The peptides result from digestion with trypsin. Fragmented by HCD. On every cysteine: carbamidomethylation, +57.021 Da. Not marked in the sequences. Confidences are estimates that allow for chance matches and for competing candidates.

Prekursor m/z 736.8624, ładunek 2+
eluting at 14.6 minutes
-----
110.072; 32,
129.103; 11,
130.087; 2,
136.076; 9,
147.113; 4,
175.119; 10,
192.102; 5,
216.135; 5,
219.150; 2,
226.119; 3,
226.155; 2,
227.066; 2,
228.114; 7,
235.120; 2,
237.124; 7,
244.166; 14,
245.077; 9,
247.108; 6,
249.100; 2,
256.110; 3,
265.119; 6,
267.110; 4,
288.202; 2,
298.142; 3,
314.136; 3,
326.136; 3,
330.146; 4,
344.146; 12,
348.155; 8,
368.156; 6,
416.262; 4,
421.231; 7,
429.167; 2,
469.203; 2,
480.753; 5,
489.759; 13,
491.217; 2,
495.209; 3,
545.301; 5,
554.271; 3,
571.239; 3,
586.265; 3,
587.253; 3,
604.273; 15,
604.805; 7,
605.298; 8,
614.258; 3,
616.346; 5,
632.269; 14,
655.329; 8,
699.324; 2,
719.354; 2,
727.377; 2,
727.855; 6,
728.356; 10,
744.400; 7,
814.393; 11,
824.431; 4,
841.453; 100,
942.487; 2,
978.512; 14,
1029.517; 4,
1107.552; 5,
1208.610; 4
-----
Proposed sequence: YTTEHPQAEQIR (secure, 99%)
Theoretical neutral mass: 1471.7056 Da | Mass error: +3.2 ppm | Bonds covered: 11 of 11 | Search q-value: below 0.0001 | Precursor neutral mass: 1471.710 Da
Labelled peaks: y1 +R = 175.119, y2 +I = 288.202, y3 +Q = 416.262, y4 +E = 545.301, y5 +A = 616.346, y6 +Q = 744.400, y7 +P = 841.453, y7++ = 421.231, y8 +H = 978.512, y8++ = 489.759, y9 +E = 1107.552, y10 +T = 1208.610, y10++ = 604.805, y11++ +T = 655.329, b2 +YT = 265.119, b4 +TE = 495.209, b5 +H = 632.269, y6-NH3 = 727.377, y7-NH3 = 824.431, y8-H2O++ = 480.753, b2-H2O = 247.108, b3-H2O = 348.155, b5-H2O = 614.258, a2 = 237.124, a5 = 604.273, prec-H2O++ = 727.855, internal PQ = 226.119, internal HP = 235.120, internal EH-H2O = 249.100, internal EH = 267.110, internal TEH = 368.156, internal TTEH = 469.203, H immonium = 110.072, Y immonium = 136.076, prec-H2O++ M+1 = 728.356